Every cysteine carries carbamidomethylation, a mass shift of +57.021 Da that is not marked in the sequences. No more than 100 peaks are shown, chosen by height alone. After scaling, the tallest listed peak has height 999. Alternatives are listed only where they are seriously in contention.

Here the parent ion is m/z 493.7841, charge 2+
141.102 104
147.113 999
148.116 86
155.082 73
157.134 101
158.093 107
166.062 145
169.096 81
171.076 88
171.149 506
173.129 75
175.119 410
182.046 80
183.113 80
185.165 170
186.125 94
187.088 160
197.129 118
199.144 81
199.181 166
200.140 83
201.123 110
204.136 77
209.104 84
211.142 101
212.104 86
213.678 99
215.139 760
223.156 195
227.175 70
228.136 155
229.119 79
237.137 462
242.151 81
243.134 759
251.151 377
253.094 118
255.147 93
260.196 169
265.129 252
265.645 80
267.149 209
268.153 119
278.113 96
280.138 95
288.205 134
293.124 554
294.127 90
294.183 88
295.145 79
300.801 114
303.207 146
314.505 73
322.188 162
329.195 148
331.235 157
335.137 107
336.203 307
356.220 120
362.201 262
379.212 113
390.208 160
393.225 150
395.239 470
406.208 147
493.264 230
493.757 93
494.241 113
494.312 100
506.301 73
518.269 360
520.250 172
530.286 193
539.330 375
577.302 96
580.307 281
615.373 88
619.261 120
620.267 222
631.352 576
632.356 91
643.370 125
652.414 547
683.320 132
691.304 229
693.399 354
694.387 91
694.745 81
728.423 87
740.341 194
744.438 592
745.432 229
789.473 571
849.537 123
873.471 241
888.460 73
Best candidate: LEIIQSQR (confidence 0.99)
PTMs: none | Calculated mass: 985.5556 Da | Precursor mass error: -2.0 ppm | Intensity explained: 22% | Backbone bonds with an ion: 6 of 7 | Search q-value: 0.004 | Precursor neutral mass: 985.554 Da | Order taken from the database: S6-Q7
Matched peaks: 158.093 = y(1)-NH3 | 175.119 = y(1) | 215.139 = a(2) | 243.134 = b(2) | 356.220 = b(3) | 390.208 = y(3) | 518.269 = y(4) | 631.352 = y(5) | 632.356 = y(5) iso1 | 744.438 = y(6) | 873.471 = y(7)

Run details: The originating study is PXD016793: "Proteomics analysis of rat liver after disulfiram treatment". The analysed material came from Rattus norvegicus. The sample: strain: Sprague-Dawley; material: liver; treatment: none (standard diet alone); dose: 0 mg/kg body weight; medium: standard diet; time: 12 weeks. The proteins were cleaved with trypsin. The peptide ions were fragmented by HCD; the mass spectrometer was Q Exactive.